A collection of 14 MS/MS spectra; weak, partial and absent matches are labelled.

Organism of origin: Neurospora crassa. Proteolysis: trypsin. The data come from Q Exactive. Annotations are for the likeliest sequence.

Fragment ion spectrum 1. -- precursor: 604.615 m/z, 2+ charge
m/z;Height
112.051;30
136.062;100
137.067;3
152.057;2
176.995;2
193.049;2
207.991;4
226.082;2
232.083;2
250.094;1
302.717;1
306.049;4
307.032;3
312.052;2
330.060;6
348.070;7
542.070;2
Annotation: none made
Possible sequences: no peptide assigned

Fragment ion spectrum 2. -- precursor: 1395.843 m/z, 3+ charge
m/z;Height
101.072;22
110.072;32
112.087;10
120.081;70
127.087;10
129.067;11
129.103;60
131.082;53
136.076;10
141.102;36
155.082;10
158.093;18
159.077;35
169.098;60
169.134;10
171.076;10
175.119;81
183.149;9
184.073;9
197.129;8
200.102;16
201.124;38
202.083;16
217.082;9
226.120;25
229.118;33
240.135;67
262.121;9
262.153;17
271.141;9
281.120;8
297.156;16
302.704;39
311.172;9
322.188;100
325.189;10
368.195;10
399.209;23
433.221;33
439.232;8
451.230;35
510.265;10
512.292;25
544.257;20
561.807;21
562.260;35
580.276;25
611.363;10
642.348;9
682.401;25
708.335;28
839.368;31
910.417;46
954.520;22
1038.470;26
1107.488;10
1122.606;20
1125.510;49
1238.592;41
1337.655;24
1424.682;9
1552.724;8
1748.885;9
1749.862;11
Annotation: none made
Possible sequences: none found

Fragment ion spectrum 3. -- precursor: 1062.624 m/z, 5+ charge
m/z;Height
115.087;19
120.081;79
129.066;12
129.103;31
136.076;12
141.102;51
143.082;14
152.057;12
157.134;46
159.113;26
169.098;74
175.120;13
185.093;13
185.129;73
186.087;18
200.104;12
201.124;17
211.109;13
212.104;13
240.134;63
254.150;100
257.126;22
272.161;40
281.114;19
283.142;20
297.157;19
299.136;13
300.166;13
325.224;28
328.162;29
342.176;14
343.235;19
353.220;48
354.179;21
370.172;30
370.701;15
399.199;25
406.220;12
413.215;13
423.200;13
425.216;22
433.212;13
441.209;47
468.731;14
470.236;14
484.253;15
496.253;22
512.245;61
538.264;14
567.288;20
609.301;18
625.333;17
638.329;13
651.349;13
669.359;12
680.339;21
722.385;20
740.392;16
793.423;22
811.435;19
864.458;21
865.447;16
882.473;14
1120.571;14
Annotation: none made
Possible sequences: no reliable match

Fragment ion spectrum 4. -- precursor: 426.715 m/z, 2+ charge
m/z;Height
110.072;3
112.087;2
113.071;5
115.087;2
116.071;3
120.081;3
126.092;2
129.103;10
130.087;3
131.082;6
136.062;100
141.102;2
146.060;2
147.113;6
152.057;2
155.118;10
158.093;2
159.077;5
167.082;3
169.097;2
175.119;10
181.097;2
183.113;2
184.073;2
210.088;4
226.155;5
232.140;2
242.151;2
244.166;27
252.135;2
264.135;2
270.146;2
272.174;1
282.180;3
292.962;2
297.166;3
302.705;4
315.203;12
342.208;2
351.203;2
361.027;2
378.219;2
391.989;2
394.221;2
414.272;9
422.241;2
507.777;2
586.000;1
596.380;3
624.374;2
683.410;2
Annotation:
147.113,y1
244.166,y2
315.203,y3
414.272,y4
159.077,b2
129.103,y1-H2O
130.087,y1-NH3
226.155,y2-H2O
596.380,y6-H3PO4
683.410,y7-H3PO4
342.208,y7-H3PO4++
131.082,a2
Possible sequences:
  ASS[+79.9663]IVAPK: 0.90
  ASS[+79.9663]VLAPK: 0.05
More than one sequence is compatible with the scan.
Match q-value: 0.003

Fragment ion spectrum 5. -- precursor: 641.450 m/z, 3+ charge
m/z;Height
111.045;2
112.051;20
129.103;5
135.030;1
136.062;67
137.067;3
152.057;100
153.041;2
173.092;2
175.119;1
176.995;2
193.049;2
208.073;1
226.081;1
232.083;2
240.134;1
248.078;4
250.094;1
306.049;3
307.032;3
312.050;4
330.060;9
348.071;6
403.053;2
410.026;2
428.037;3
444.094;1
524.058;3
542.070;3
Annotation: none made
Possible sequences: none found

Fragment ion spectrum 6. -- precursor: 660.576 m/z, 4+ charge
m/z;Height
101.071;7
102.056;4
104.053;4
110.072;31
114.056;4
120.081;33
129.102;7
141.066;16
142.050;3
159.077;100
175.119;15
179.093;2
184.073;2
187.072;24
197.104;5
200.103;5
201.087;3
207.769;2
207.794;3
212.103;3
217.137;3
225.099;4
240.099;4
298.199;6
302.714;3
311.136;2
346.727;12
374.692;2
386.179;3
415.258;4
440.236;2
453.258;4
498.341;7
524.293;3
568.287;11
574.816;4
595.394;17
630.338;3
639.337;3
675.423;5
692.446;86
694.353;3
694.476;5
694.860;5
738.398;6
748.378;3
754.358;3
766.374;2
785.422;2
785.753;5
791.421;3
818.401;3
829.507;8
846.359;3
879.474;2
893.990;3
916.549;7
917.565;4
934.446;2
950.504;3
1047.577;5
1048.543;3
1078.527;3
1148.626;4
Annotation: none made
Possible sequences: no peptide assigned

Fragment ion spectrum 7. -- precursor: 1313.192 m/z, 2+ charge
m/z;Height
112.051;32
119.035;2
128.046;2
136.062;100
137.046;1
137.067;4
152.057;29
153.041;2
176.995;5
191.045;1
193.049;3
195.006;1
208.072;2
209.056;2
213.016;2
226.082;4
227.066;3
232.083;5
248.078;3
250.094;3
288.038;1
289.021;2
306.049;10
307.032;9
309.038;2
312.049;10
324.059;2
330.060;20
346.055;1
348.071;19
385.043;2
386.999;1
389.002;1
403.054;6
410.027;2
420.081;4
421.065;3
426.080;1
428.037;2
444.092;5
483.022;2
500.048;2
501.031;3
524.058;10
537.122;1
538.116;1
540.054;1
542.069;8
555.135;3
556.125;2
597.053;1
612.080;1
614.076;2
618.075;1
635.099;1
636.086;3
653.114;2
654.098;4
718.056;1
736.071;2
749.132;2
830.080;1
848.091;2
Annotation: none made
Possible sequences: no peptide assigned

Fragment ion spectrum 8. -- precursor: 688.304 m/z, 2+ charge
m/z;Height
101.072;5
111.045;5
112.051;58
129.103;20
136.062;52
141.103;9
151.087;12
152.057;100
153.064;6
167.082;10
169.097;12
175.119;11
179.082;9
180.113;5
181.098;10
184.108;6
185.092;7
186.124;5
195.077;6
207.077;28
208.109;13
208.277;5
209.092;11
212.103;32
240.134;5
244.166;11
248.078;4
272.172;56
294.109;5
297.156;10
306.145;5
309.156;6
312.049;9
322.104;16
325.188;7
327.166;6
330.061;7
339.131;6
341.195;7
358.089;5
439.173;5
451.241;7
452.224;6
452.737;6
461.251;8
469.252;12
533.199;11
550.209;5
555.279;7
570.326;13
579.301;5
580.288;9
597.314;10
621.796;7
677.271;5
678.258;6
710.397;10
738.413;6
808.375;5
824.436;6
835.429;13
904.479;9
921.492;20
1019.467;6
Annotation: none made
Possible sequences: unidentified

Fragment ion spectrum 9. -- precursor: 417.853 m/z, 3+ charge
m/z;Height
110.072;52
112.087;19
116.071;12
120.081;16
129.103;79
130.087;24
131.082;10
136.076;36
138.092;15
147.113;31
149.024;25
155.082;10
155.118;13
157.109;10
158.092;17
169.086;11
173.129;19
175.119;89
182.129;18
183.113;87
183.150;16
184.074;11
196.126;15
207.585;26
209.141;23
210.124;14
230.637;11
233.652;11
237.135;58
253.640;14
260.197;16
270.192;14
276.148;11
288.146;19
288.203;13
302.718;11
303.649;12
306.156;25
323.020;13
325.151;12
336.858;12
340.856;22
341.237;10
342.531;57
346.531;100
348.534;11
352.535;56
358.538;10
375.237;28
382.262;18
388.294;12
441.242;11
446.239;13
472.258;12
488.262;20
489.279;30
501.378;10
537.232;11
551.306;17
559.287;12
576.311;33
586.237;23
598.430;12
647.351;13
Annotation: none made
Possible sequences: no peptide assigned

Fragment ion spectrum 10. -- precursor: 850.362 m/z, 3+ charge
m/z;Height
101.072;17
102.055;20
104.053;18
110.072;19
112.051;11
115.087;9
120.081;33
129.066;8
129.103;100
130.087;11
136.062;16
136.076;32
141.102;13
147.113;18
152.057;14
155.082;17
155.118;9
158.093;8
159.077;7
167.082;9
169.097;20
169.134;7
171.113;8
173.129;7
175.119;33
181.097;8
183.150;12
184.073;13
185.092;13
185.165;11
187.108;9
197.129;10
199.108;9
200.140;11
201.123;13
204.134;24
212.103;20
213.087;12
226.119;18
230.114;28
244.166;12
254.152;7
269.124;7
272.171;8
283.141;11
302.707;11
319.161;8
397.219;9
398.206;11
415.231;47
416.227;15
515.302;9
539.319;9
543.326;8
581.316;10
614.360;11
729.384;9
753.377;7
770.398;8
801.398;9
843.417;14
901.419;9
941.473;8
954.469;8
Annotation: none made
Possible sequences: no peptide assigned

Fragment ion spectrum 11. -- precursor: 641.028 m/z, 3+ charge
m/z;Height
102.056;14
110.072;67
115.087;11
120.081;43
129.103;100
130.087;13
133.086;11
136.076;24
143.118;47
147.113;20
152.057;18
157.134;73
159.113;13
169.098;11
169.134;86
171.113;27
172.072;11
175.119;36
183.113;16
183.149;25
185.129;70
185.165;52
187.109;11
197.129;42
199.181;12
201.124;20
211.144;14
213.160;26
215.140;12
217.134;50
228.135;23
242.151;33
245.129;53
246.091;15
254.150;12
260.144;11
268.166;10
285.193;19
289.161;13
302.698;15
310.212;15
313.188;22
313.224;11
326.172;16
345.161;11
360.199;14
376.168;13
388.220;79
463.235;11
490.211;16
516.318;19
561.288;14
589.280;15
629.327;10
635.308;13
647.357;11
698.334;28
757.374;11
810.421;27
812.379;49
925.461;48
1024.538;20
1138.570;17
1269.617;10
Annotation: none made
Possible sequences: no reliable match

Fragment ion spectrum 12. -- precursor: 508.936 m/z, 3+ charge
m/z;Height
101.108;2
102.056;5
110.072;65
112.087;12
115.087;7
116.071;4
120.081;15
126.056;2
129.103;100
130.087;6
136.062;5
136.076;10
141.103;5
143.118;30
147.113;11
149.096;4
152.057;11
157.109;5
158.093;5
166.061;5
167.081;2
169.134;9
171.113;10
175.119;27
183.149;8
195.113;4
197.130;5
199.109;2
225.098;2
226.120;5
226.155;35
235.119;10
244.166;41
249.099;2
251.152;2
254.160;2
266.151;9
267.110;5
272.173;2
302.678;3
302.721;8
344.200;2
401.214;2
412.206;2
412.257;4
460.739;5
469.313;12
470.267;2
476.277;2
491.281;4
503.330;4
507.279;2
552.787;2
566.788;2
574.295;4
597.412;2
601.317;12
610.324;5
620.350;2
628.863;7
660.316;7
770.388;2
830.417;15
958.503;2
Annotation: none made
Possible sequences: none found

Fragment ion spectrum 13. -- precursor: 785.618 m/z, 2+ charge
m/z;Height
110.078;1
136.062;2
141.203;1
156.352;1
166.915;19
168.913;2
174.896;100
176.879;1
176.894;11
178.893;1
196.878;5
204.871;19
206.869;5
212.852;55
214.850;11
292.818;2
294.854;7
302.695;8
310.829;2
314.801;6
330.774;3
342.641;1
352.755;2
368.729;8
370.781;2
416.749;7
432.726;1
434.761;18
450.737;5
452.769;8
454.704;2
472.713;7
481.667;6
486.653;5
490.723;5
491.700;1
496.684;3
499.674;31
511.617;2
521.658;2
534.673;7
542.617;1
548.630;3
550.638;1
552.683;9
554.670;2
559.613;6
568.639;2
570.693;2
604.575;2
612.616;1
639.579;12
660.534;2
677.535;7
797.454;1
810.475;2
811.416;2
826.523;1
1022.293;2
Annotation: none made
Possible sequences: unassigned

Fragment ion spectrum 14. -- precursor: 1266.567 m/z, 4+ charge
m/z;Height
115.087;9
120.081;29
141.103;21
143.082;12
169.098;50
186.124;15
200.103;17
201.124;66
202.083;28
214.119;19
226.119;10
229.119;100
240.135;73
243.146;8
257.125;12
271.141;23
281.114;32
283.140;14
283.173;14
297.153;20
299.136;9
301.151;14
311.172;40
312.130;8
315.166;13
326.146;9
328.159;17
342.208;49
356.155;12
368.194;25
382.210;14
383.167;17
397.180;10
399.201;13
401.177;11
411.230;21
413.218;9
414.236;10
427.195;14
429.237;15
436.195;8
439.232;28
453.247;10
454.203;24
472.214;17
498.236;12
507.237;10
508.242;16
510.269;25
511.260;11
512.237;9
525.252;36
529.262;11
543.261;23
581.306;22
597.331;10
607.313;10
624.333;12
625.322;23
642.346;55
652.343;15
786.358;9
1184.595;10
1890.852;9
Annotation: none made
Possible sequences: unassigned